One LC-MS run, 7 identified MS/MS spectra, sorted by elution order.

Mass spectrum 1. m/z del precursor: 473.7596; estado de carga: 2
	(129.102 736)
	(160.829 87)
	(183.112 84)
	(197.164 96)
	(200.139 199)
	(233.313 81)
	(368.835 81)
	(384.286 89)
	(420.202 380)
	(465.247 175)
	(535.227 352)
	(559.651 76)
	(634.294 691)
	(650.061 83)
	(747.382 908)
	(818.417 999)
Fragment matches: y7 (747.382), y8 +A (818.417), b2 +KA (200.139), b2-NH3 (183.112), parent-NH3^2 (465.247)
Suggested sequence: KAVAMVDGR
Reliability: 0.90
Modified residues: none; Calculated monoisotopic mass: 945.5066 Da; Order not fixed by the main ion series: V3-R9

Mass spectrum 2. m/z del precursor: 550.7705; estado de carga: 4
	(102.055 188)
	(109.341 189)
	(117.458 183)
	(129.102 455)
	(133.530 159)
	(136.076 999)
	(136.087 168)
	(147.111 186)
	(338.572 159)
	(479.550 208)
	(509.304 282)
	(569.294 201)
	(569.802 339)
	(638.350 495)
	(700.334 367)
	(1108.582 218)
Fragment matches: y1 +K (147.111), y4 +AYK (509.304), y5 +E (638.350), b10^2 (569.294), b12^2 +M(+15.99)D (700.334), y1-H2O (129.102), Imm-E (102.055), Imm-Y (136.076)
Suggested sequence: TSHEVQKVEVM(+15.99)DYEAYKK
Reliability: 0.90
Modified residues: oxidation on M11; Calculated monoisotopic mass: 2199.0518 Da; Order not fixed by the main ion series: T1-V10, M11-D12, A15-K17

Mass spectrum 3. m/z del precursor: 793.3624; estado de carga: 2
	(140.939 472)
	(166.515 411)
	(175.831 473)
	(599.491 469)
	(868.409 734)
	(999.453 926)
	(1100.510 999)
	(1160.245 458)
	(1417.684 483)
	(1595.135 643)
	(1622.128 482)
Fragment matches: y7 (868.409), y8 +M (999.453), y9 +T (1100.510)
Suggested sequence: ELNETMSQSDYIR
Reliability: 0.90
Modified residues: none; Calculated monoisotopic mass: 1584.7090 Da; Order not fixed by the main ion series: E1-E4, S7-R13

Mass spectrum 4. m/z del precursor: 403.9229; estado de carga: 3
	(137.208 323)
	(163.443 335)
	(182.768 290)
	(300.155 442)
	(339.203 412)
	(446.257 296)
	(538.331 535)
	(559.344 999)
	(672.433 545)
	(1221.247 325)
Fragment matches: y4 (446.257), y5 +L (559.344), y6 +I (672.433), b5 (538.331), internal-LDA (300.155), internal-PQL (339.203)
Suggested sequence: KAPQLILDAIK
Reliability: 0.90
Modified residues: none; Calculated monoisotopic mass: 1208.7493 Da; Order not fixed by the main ion series: K1-L5, D8-K11

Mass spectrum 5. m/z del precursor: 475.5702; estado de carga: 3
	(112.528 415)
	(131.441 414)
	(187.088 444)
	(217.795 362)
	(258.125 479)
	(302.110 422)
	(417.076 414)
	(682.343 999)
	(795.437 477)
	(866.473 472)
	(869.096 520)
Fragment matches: y5 (682.343), y6 +L (795.437), y7 +A (866.473), b2 +AW (258.125)
Suggested sequence: AWDWALTYKDR
Reliability: 0.90
Modified residues: none; Calculated monoisotopic mass: 1423.6884 Da; Order not fixed by the main ion series: A1-W2, D3-W4, T7-R11

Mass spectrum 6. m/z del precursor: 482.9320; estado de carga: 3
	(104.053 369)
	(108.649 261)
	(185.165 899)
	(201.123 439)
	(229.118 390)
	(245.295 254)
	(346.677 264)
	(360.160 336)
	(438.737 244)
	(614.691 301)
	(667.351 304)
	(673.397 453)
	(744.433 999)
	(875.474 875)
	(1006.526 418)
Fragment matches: y5 (673.397), y6 +A (744.433), y7 +M (875.474), y11^2 (667.351), a2 (185.165), internal-DL-CO (201.123), internal-DL (229.118), internal-DLM (360.160), Imm-M (104.053)
Suggested sequence: IVDLMMAELQKR
Reliability: 0.90
Modified residues: none; Calculated monoisotopic mass: 1445.7734 Da; Order not fixed by the main ion series: V2-M5, E8-R12

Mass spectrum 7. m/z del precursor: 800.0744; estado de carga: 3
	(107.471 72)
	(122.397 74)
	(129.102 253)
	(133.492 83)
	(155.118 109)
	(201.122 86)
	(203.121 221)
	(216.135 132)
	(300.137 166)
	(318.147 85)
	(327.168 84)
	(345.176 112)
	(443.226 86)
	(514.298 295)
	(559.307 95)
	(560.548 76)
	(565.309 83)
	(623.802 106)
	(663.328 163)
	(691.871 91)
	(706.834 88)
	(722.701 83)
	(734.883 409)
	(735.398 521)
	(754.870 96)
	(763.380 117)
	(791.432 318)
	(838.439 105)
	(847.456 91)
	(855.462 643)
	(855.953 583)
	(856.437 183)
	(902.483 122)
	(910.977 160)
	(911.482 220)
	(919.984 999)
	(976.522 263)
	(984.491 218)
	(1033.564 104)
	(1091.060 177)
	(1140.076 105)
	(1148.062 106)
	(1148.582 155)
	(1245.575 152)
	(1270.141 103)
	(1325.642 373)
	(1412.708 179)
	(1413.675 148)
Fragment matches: y4 (514.298), y11 (1325.642), y11^2 (663.328), y12^2 +S (706.834), y13^2 +L (763.380), y18^2 (984.491), b3 +VMS (318.147), y13-NH3^2 (754.870), b3-H2O (300.137), b9-NH3 (856.437), a2 (203.121), internal-SISG (345.176)
Suggested sequence: VMSISGINALSPLAYDHDPIER
Reliability: 0.90
Modified residues: none; Calculated monoisotopic mass: 2397.1998 Da; Order not fixed by the main ion series: V1-S3, S5-A9, P12-D18, P19-R22

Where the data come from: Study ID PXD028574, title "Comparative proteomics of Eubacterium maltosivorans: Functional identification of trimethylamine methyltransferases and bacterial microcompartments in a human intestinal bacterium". The sample material stems from Eubacterium maltosivorans. enzyme=trypsin. Recorded with HCD fragmentation (instrument: Orbitrap Exploris 480).